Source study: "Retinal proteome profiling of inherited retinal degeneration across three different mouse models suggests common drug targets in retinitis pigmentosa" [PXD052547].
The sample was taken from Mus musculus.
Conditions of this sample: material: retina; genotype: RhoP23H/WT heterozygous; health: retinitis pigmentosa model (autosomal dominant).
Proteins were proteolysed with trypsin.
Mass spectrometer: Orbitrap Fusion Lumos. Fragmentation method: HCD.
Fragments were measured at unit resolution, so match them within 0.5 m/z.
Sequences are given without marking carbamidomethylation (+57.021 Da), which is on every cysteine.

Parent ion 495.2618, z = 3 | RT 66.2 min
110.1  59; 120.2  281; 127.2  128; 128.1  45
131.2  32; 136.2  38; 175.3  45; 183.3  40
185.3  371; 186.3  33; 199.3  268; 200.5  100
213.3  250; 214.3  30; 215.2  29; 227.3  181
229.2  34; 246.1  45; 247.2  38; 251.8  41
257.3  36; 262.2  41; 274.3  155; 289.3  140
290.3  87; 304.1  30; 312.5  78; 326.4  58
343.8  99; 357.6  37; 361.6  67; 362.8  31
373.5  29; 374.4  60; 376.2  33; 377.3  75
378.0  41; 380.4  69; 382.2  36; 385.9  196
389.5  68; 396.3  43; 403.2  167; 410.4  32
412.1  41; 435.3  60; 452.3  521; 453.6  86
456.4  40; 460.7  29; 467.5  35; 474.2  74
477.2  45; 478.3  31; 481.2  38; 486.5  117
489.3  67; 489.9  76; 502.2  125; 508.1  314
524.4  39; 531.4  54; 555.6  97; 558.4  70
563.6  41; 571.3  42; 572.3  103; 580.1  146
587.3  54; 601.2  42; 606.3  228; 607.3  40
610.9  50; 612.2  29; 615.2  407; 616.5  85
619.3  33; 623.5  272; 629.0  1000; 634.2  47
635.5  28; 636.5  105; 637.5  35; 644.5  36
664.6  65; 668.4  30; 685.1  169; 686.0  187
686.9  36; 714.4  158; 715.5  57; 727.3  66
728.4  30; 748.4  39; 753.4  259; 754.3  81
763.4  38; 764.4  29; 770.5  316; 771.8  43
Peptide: LVLCEVFK[+43.0058]YNR, probability 0.90
Calculated monoisotopic mass: 1482.7653 Da
Precursor mass error: -1.2 ppm
Explained intensity: 42%
Cleavages seen: 10 of 10
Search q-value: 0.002
Residues the ladder does not order: none
Fragment matches: Imm-F 120.2, Imm-Y 136.2, y1 175.3, a2 185.3, b2 213.3, y2 289.3, b3 326.4, y5++ 385.9, y3 452.3, b4 486.5, b8-H2O++ 508.1, y8++ 580.1, y4-NH3 606.3, y4-NH3 isotope 607.3, b5 615.2, y4 623.5, y9++ 636.5, y10++ 686.0, b6 714.4, b6 isotope 715.5, y5 770.5